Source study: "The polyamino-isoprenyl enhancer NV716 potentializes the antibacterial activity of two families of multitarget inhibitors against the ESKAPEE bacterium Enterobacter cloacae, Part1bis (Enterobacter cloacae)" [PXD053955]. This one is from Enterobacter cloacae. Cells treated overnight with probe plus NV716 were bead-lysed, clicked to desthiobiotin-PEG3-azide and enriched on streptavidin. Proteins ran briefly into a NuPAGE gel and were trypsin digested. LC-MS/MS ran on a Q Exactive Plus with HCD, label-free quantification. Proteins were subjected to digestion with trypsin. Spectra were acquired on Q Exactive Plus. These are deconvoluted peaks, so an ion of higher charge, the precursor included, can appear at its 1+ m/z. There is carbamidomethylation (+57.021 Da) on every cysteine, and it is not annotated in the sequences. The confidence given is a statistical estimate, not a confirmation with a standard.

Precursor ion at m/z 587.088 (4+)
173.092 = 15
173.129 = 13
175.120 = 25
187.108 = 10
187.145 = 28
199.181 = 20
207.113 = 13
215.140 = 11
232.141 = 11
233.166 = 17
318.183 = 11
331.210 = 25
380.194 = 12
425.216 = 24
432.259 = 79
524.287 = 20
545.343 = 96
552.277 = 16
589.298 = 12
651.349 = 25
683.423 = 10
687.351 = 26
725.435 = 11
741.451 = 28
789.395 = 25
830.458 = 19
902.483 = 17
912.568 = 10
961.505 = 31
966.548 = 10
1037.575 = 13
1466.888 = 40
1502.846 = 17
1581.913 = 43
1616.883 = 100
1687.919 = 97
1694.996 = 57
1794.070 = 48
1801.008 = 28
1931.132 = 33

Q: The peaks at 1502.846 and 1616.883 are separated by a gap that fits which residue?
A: Measured gap 114.037 versus residue mass 114.043: a match to asparagine (N).

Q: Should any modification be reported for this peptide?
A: None to report.

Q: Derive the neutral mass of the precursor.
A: M = (m/z − 1.00728) × 4 = 2344.323 Da.

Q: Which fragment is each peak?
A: 175.120 [y1 +R], 232.141 [y2 +G], 331.210 [y3 +V], 432.259 [y4 +T], 545.343 [y5 +L], 683.423 [y13 2+], 1466.888 [y14 +T], 1581.913 [y15 +D], 1694.996 [y16 +L], 1794.070 [y17 +V], 1931.132 [y18 +H], 173.092 [b2 +TA], 552.277 [b5 +IEH], 651.349 [b6 +V], 1502.846 [b14], 1616.883 [b15 +N], 1687.919 [b16 +A], 1801.008 [b17 +L], 725.435 [y14-NH3 2+], 524.287 [a5], 187.145 [int(LT-CO)], 215.140 [int(LT)], 380.194 [int(IEH)]

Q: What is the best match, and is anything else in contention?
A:
1. TAIEHVLDTGVRPINALLTVGR - 0.99